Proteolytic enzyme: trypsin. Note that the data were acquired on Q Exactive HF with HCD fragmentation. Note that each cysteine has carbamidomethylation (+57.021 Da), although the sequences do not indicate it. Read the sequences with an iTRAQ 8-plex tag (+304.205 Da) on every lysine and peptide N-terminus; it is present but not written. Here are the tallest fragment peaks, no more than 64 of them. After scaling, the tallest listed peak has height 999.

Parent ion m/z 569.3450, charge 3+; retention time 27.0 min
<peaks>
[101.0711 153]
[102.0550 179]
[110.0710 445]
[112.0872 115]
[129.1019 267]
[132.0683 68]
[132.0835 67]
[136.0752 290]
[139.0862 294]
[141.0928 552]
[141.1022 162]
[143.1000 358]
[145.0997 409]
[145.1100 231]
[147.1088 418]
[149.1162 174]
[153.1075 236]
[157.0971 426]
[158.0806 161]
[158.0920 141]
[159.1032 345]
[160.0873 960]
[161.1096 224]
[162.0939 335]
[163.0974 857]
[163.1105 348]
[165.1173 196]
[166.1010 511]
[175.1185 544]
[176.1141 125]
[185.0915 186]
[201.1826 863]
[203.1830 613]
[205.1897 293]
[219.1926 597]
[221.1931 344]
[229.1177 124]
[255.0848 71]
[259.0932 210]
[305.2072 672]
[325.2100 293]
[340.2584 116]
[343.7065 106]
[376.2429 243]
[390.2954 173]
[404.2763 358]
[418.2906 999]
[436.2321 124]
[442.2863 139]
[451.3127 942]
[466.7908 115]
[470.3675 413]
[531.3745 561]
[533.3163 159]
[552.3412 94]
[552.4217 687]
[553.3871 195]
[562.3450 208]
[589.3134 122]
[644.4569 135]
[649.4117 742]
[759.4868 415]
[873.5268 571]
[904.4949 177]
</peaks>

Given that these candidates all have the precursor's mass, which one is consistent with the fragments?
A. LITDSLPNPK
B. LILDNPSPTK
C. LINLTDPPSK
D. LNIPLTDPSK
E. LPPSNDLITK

Best fit: B
b and y ions with a match: 3 for A, 8 for B, 3 for C, 2 for D and 2 for E.

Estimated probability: 0.99
Explained peaks: y1 = 451.3127, y3 = 649.4117, y3²⁺ = 325.2100, b1 = 418.2906, b2 = 531.3745, b3 = 644.4569, b4 = 759.4868, b5 = 873.5268, a1 = 390.2954, whole tag = 305.2072